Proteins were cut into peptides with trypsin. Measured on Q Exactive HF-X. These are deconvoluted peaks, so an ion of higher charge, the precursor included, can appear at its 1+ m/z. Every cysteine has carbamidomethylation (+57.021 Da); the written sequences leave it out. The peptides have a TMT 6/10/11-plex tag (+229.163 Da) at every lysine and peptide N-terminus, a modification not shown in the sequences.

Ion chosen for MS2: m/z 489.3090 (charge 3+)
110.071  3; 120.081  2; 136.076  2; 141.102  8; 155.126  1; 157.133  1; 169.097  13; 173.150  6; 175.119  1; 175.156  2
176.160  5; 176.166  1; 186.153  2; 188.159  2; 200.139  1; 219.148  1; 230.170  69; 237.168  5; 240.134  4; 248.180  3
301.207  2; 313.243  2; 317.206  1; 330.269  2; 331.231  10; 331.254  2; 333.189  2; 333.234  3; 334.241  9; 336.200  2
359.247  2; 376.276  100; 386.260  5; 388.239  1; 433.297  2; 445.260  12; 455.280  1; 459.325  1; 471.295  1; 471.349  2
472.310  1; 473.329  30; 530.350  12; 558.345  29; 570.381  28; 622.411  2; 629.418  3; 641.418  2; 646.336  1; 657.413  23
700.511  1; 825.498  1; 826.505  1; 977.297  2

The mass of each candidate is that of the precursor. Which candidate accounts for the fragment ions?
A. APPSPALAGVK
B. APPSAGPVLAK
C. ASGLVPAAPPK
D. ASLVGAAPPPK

Candidate C.

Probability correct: 0.99
Peak identities:
* 141.102 = internal-PA-CO
* 169.097 = internal-PA
* 230.170 = tag ion
* 237.168 = y2^2
* 240.134 = internal-PAA
* 301.207 = b1
* 359.247 = y1-NH3
* 376.276 = y1
* 388.239 = b2
* 445.260 = b3
* 473.329 = y2
* 530.350 = a4
* 558.345 = b4
* 570.381 = y3
* 629.418 = a5
* 641.418 = y4
* 657.413 = b5
* 825.498 = b7